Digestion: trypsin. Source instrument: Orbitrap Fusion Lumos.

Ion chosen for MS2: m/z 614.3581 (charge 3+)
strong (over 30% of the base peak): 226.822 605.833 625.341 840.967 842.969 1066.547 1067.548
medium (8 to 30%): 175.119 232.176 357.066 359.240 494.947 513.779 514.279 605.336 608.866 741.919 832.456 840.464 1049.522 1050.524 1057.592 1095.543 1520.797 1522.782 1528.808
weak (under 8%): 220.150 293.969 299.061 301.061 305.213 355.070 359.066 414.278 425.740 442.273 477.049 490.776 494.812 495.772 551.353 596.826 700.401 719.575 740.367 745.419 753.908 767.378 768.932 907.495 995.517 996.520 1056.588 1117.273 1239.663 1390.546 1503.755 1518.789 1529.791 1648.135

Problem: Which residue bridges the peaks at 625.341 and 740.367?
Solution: Measured gap 115.026 versus residue mass 115.027: a match to aspartate (D).

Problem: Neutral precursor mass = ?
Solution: It is 1840.052 Da, since (m/z − 1.00728) × 3 gives that value.

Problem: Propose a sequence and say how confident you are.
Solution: [+304.2071]-HNK[+304.2071]LDHEIAR
Estimated confidence: 99%

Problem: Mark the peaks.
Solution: 175.119 y(1), 305.213 cleaved tag, 359.240 y(3), 414.278 a(1), 442.273 b(1), 494.812 b(3)++, 551.353 b(4)++, 608.866 b(5)++, 625.341 y(5), 700.401 y(9)++, 740.367 y(6), 741.919 b(7)++

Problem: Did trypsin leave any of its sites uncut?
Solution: 1, namely after K3.

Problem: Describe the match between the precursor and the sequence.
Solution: Taking 614.3594 as the calculated m/z, the error equals -2.2 ppm.

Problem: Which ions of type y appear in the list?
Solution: y1, y3, y5, y6 and y9.